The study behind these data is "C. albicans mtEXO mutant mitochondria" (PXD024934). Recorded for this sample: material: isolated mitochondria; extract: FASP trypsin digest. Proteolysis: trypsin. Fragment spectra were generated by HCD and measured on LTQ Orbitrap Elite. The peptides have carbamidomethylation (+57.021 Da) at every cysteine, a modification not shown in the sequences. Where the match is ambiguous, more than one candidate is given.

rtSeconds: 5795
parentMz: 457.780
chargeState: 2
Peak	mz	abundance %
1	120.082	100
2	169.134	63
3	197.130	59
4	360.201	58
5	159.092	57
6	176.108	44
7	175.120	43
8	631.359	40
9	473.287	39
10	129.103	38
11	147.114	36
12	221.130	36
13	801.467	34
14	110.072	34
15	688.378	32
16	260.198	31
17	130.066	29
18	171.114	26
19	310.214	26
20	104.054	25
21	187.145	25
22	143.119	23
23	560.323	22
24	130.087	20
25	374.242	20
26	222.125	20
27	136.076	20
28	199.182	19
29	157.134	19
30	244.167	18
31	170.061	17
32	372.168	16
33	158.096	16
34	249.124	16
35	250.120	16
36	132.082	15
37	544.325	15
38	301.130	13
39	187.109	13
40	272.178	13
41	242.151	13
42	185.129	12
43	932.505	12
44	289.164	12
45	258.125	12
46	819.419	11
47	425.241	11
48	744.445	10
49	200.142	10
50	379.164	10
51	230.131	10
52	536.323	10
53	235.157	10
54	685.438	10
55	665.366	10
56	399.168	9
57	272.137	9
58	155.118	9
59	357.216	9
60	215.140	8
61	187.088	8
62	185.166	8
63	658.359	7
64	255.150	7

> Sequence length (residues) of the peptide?
A total of 8 residues.

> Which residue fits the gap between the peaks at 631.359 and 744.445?
Subtraction gives 113.086, which matches the residue mass of leucine or isoleucine (L/I) (113.084).

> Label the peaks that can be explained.
y1 (147.114), y2 (260.198), y3 (374.242), y4 (560.323), y5 (631.359), y6 (744.445), y7 (801.467), b2 (171.114), y1-H2O (129.103), y1-NH3 (130.087), y3-NH3 (357.216), a2 (143.119), int(GLA) (242.151), int(AWN) (372.168), imm W (159.092)

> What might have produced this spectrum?
LGLAWNLK (confident)

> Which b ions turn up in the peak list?
b2.

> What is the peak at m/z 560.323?
You are looking at y4 at m/z 560.323, which corresponds to the last 4 residues (WNLK), charge 1+.

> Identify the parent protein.
Acyl-CoA desaturase (OLE1, Q5A747), residues 345 to 352.